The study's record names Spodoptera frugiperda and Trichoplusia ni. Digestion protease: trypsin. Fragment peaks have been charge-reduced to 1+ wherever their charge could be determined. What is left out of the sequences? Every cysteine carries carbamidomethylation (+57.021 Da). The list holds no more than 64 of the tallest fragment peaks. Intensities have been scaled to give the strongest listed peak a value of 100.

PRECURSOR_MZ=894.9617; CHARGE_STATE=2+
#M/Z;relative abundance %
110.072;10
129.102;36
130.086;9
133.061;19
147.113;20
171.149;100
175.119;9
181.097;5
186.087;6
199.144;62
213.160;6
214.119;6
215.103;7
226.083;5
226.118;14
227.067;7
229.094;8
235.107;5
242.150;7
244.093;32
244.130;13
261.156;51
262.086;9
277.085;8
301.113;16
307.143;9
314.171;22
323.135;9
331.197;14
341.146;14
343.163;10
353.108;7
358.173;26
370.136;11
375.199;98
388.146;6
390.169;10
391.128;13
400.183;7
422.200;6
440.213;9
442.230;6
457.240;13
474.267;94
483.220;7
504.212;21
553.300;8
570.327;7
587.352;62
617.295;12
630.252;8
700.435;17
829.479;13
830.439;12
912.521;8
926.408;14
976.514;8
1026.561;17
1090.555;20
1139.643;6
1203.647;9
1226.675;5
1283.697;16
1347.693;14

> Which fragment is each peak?
y1 +K at 147.113, y2 +N at 261.156, y3 +N at 375.199, y4 +V at 474.267, y5 +I at 587.352, y6 +I at 700.435, y7 +E at 829.479, y8 +M(+15.99) at 976.514, y9 +N at 1090.555, y10 +L at 1203.647, y12 +GS at 1347.693, b2 +VV at 199.144, b3 +D at 314.171, b4 +Q at 442.230, y1-H2O at 129.102, y1-NH3 at 130.086, y2-NH3 at 244.130, y3-NH3 at 358.173, y4-NH3 at 457.240, y5-NH3 at 570.327, y8-CH4SO at 912.521, y9-CH4SO at 1026.561, y10-CH4SO at 1139.643, y11-CH4SO at 1226.675, y12-CH4SO at 1283.697, a2 at 171.149, int QG at 186.087, int IV at 213.160, int VN at 214.119, int VD at 215.103, int NN at 229.094, int DQ at 244.093, int NM(+15.99) at 262.086, int M(+15.99)E at 277.085, int DQG at 301.113, int VDQ at 343.163, int DQGS at 388.146, int M(+15.99)EI at 390.169, int NM(+15.99)E at 391.128, int VDQG at 400.183, int LNM(+15.99)E at 504.212

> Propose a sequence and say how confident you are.
VVDQGSLNM(+15.99)EIIVNNK
Confidence in the match: 99%

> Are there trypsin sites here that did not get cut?
There are none.

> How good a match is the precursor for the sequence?
The deviation from the calculated m/z of 894.9617 is +0.1 ppm.